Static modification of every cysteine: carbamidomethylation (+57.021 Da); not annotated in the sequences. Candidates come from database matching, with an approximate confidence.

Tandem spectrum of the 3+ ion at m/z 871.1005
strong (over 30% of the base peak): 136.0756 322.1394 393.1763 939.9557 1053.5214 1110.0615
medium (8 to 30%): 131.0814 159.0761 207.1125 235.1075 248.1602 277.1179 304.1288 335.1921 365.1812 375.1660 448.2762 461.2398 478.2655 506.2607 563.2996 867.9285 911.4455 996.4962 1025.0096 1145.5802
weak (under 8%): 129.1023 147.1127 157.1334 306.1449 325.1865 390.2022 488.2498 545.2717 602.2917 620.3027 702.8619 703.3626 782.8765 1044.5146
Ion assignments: y(1) at 147.1127; y(2) at 248.1602; y(3) at 335.1921; y(4) at 448.2762; y(5) at 563.2996; y(12)++ at 702.8619; y(13)++ at 782.8765; y(15)++ at 867.9285; y(16)++ at 911.4455; y(17)++ at 939.9557; y(18)++ at 996.4962; y(20)++ at 1053.5214; y(21)++ at 1110.0615; y(22)++ at 1145.5802; b(2) at 159.0761; b(3) at 322.1394; b(4) at 393.1763; b(5) at 506.2607; b(7) at 620.3027; y(1)-H2O at 129.1023; y(20)-H2O++ at 1044.5146; b(3)-H2O at 304.1288; b(4)-H2O at 375.1660; b(5)-H2O at 488.2498; b(6)-H2O at 545.2717; b(7)-H2O at 602.2917; a(2) at 131.0814; a(4) at 365.1812; a(5) at 478.2655; AY-CO internal at 207.1125; AY internal at 235.1075; AYA internal at 306.1449; immonium Y at 136.0756; y(12)++ 13C at 703.3626
Interpretation: SAYALGGLGSGICPNRETLMDLSTK (prob. 99%)
Modifications: only the fixed ones | Elemental formula: C110H183N31O38S2 | Calculated mass: 2610.2782 Da | Precursor error: +0.6 ppm | Matched intensity: 91% | Bond coverage: 15 of 24 | Order not fixed by the main ion series: S1-A2, G11-I12, P14-M20

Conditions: Material from Homo sapiens was analysed. Conditions of this sample: method: Q Exactive, LC-MS/MS. Proteolysis: trypsin. How were the ions fragmented? By HCD.